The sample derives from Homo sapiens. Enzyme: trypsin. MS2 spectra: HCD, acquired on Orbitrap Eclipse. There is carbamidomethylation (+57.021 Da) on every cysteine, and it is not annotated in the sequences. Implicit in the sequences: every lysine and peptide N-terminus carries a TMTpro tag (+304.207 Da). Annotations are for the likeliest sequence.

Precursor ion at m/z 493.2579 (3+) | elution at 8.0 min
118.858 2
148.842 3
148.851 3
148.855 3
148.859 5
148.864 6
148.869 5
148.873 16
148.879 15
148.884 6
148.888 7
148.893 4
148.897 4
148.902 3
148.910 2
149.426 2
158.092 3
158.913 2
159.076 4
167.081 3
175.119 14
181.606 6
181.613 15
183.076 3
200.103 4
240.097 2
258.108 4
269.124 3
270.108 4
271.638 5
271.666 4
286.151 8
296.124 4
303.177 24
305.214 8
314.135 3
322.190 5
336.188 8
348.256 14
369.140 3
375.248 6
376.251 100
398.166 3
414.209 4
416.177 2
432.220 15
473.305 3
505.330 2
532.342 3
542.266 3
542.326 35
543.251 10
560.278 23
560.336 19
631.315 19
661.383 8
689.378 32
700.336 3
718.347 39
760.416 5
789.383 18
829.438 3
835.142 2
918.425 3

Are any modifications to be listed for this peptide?
No, nothing to report.

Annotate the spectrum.
y1-17 158.092, int(AS) 159.076, y1 175.119, int(AQ) 200.103, int(QE-18) 240.097, int(QE) 258.108, y4-18^2 271.638, y2-17 286.151, int(PSE-18) 296.124, y2 303.177, whole tag 305.214, int(PSE) 314.135, a1 348.256, b1 376.251, y3-18 414.209, int(SAQE) 416.177, y3 432.220, b2 473.305, a3 532.342, y4-18 542.266, b3-18 542.326, y4-17 543.251, y4 560.278, b3 560.336, y5 631.315, a4 661.383, b4 689.378, y6-18 700.336, y6 718.347, b5 760.416, y7 789.383, b6-18 829.438, y8 918.425

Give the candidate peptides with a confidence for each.
APSEASAQEQR
Confidence: near certain
Also possible: -

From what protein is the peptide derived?
rRNA methyltransferase 3, mitochondrial (MRM3, Q9HC36), residues 61 to 71.

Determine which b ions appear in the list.
b1, b2, b3, b4 and b5.